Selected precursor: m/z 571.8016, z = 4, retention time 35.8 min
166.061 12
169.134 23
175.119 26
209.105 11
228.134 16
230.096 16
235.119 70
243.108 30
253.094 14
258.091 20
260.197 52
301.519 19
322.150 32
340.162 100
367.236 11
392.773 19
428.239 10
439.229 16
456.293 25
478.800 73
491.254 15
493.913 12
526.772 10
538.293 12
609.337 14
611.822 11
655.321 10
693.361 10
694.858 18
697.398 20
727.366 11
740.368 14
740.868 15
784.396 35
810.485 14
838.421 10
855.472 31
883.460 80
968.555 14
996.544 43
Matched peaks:
243.108 y2 +HS
340.162 y3 +P
439.229 y4 +V
538.293 y5 +V
609.337 y6 +A
228.134 b2 +(+57.02)-IG
693.361 b7
611.822 b12 2+
740.368 b14 2+ +PC(+57.02)
493.913 b14 3+
838.421 b16 2+ +PV
322.150 y3-H2O
996.544 b10-H2O
367.236 internal-PVAV
740.868 b14 2+ M+1
Interpretation: (+57.02)-IGSVAHAALHHAPC(+57.02)PVAVVPHS
Assignment confidence: very weak, 20%
Alternative assignments: IGSVAH(+57.02)AALHHAPC(+57.02)PVAVVPHS - very weak, 5%
The peaks do not settle the modification site.
Precursor neutral mass: 2283.177 Da

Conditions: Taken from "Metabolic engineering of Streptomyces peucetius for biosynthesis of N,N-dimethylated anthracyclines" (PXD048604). The specimen is from Streptomyces peucetius subsp. caesius. Proteins were proteolysed with trypsin. The instrument was Q Exactive HF, and the fragmentation method was HCD.